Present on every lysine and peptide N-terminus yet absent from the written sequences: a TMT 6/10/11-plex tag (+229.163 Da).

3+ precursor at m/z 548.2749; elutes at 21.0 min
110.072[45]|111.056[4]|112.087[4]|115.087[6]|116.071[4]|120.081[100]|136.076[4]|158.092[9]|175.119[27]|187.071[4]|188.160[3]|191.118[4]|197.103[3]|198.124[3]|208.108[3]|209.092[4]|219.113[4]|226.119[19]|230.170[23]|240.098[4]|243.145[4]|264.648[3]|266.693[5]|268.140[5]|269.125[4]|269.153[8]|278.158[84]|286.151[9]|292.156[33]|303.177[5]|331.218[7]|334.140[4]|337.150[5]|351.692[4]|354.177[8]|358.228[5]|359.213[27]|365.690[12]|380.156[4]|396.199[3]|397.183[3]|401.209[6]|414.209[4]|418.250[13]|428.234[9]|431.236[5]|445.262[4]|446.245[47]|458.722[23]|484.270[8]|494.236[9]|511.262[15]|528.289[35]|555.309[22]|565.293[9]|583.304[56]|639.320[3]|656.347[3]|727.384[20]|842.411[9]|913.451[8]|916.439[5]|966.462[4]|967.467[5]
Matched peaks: 175.119 is y1+ +R | 303.177 is y2+ +Q | 431.236 is y3+ +Q | 528.289 is y4+ +P | 264.648 is y4++ | 656.347 is y5+ +Q | 727.384 is y6+ +A | 842.411 is y7+ +D | 913.451 is y8+ +A | 354.177 is y9+++ +F | 359.213 is b1+ +Q[+0.9840] | 446.245 is b2+ +S | 583.304 is b3+ +H | 292.156 is b3++ | 365.690 is b4++ +F | 401.209 is b5++ +A | 916.439 is b6+ +D | 458.722 is b6++ | 494.236 is b7++ +A | 158.092 is y1-NH3+ | 286.151 is y2-NH3+ | 414.209 is y3-NH3+ | 511.262 is y4-NH3+ | 639.320 is y5-NH3+ | 428.234 is b2-H2O+ | 565.293 is b3-H2O+ | 331.218 is a1+ | 418.250 is a2+ | 555.309 is a3+ | 187.071 is int. AD | 191.118 is int. FA-CO | 198.124 is int. QP-CO | 219.113 is int. FA | 226.119 is int. QP | 334.140 is int. FAD | 110.072 is imm(H) | 112.087 is imm(R-NH3) | 120.081 is imm(F) | 230.170 is tag ion
Candidates, best first:
#1 Q[+0.9840]SHFADAQPQQR (0.98)
PTMs: deamidation on Q1; Formula: C67[13C]4H108N21[15N]O23; Theoretical neutral mass: 1641.8062 Da; Precursor mass error: -2.0 ppm; Explained intensity: 77%; Bonds covered: 11 of 11; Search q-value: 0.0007; Order not fixed by the main ion series: none

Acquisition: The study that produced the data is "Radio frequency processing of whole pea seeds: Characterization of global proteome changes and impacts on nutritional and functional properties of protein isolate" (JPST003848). The sample material stems from Lathyrus oleraceus subsp. oleraceus. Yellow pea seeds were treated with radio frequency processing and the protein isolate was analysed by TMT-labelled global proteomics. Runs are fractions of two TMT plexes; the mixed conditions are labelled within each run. Sample details: material: seed protein isolate. Enzyme used for proteolysis: trypsin. Fragmentation: HCD; instrument: Q Exactive.